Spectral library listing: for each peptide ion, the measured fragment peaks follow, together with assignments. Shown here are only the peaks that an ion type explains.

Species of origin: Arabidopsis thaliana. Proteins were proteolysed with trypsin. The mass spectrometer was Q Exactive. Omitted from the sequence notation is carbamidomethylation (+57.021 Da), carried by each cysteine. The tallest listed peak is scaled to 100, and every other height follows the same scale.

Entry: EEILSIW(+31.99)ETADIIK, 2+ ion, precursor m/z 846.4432
354.17 9 b3-H2O
372.18 17 b3
559.35 4 y5
660.40 5 y6
789.43 9 y7
990.48 5 y8-NH3
1007.51 25 y8
1120.59 29 y9
1207.63 100 y10
1320.72 37 y11
Conf.: 90%